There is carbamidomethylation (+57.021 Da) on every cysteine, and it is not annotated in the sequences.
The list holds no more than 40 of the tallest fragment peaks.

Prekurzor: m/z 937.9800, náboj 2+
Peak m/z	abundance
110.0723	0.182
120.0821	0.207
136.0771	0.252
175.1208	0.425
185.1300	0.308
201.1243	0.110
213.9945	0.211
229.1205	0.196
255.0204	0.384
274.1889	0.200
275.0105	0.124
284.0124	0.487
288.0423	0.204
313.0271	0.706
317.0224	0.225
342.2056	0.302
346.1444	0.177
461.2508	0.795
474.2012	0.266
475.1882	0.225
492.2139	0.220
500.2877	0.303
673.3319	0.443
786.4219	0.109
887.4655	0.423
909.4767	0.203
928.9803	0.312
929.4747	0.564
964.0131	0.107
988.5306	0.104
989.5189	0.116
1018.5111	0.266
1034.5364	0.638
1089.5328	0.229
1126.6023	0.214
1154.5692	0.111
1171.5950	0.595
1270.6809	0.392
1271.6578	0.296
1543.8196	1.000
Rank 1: QYAEIVHFTLPDGTQR 0.99
Modified residues: none
Formula: C84H127N23O26
Calculated monoisotopic mass: 1873.9323 Da
Matched intensity: 49%
Bond coverage: 8 of 15
Precursor neutral mass: 1873.945 Da
Annotated peaks: y1 +R at 175.1208, y4 +GTQ at 461.2508, y6 +PD at 673.3319, y7 +L at 786.4219, y8 +T at 887.4655, y9 +F at 1034.5364, y10 +H at 1171.5950, b4 at 492.2139, y10-NH3 at 1154.5692, b3-NH3 at 346.1444, b4-H2O at 474.2012, b4-NH3 at 475.1882, p-H2O++ at 928.9803, p-NH3++ at 929.4747, int(EIV) at 342.2056, immonium H at 110.0723, immonium F at 120.0821, immonium Y at 136.0771

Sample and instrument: The sample analysed here came from Homo sapiens. Ion dissociation was performed by HCD.